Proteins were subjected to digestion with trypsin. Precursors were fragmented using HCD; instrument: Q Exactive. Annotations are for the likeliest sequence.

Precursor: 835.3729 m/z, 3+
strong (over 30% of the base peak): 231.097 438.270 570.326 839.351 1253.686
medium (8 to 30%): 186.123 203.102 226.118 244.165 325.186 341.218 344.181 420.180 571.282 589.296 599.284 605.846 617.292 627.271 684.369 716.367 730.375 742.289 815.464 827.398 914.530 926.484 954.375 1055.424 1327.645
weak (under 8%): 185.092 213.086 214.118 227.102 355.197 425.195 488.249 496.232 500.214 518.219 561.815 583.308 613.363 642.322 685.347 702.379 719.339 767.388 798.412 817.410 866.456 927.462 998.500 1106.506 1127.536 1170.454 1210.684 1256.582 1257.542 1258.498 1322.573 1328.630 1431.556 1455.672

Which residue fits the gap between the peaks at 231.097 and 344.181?
The step is 113.084; leucine or isoleucine (L/I) has residue mass 113.084 and matches it.

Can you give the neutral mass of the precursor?
Mass (neutral) 2503.097 Da, computed as (m/z − 1.00728) × 3.

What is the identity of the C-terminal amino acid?
Arginine, written R.

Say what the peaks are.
{"y3 +FCR": 425.195, "y4 +A": 496.232, "y5 +M": 627.271, "y6 +D": 742.289, "y7 +P": 839.351, "y7++": 420.180, "y8 +D": 954.375, "y9 +T": 1055.424, "y10 +D": 1170.454, "y13 +SSS": 1431.556, "b2 +TE": 231.097, "b3 +L": 344.181, "b8": 926.484, "b2-H2O": 213.086, "a2": 203.102, "internal-PEK": 355.197, "internal-PEKEV": 583.308, "internal-PEKEVF": 730.375}

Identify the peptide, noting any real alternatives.
TELPEKEVFSSSDTDPDMAFCR, 99%

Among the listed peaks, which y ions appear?
y3, y4, y5, y6, y7, y8, y9, y10 and y13.

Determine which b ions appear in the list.
b2, b3 and b8.